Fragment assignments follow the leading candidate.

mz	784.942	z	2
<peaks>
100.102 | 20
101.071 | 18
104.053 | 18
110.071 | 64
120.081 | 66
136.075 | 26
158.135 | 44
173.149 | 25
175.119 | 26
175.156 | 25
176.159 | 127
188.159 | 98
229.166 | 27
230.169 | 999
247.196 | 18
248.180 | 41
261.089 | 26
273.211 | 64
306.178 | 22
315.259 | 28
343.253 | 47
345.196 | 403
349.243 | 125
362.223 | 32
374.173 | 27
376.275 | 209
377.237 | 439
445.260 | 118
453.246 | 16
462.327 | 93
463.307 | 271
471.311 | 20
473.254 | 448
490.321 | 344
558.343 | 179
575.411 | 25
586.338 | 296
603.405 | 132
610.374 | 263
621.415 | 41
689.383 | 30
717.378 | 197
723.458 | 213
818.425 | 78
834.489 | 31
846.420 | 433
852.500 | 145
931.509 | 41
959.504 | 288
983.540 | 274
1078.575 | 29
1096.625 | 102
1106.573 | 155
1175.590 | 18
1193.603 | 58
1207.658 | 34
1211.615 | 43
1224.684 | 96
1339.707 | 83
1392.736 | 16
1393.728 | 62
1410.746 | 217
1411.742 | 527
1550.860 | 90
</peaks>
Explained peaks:
101.07  imm Q
104.05  imm M
120.08  imm F
230.17  whole tag
261.09  internal ME
345.20  b1
374.17  internal IME
376.28  y1
445.26  a2
463.31  y2
473.25  b2
558.34  a3
586.34  b3
610.37  y3
689.38  a4
717.38  b4
723.46  y4
818.43  a5
834.49  y5-H2O
846.42  b5
852.50  y5
931.51  a6
959.50  b6
983.54  y6
1078.58  a7
1096.63  y7
1106.57  b7
1175.59  b8-H2O
1193.60  b8
1207.66  y8-NH3
1224.68  y8
Call: [+229.1629]-DQIMELFSK[+229.1629]
How sure: high, 99%
Mods: a TMT 6/10/11-plex tag on the N-terminus and a TMT 6/10/11-plex tag on K9 | Formula: C65[13C]8H119N13[15N]2O20S | Monoisotopic mass: 1567.8686 Da | Explained intensity: 65% | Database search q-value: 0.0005 | Protein match: Acyl-coenzyme A oxidase (NEMVEDRAFT_v1g170851, A7SI32) | Position in protein: 590-598 | Taxon: Nematostella vectensis | Observed mass: 1567.869 Da | Order taken from the database: none

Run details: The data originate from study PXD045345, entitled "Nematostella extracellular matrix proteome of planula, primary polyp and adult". The material is from Nematostella vectensis. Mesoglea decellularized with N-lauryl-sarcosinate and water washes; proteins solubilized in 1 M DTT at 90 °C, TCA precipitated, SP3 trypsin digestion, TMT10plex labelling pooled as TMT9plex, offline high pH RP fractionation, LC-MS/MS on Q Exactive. Experimental condition: material: decellularized mesoglea (extracellular matrix). The digest was prepared with trypsin. Instrument = Q Exactive.